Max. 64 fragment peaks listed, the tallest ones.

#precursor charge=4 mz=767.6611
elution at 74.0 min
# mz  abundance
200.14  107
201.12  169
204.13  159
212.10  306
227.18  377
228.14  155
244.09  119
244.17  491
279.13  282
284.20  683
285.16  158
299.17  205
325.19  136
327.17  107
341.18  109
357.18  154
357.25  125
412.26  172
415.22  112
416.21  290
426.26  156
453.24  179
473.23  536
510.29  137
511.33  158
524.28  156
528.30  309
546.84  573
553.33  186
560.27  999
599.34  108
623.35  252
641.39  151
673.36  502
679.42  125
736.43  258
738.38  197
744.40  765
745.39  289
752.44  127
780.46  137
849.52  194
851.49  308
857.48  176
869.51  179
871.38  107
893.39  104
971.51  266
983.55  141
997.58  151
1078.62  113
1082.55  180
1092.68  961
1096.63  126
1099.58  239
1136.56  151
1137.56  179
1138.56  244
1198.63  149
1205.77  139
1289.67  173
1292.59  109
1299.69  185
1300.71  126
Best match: LLGQVSVTAIGNC[+57.0215]VNELTVQNLAISGPN[+0.9840]GK, 95%
Calculated mass: 3066.6019 Da; Precursor error: +4.3 ppm; Explained intensity: 50%; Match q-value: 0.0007; Species: Galleria mellonella; Order taken from the database: S6-A9, I10-L17, P27-N28, G29-K30
Ion assignments:
560.27 → y6
744.40 → y8
284.20 → b3
473.23 → y5
673.36 → y7
227.18 → b2
851.49 → b9-H2O
416.21 → y4
971.51 → y10
1099.58 → y11
299.17 → LGQ internal
1299.69 → y13
1082.55 → y11-NH3
869.51 → b9
857.48 → y9
412.26 → b4
201.12 → VT internal
204.13 → y2
511.33 → b5
285.16 → GQV internal
228.14 → QV internal
357.18 → NEL internal
1198.63 → y12
780.46 → b8-H2O
679.42 → b7-H2O
244.09 → NE internal
200.14 → QV-CO internal

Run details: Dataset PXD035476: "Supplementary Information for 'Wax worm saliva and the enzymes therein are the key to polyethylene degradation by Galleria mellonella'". Sample origin: Galleria mellonella. Sample details: material: saliva; time: larva; medium: beeswax. Protease for the digest: trypsin. Mass spectrometer: Q Exactive HF.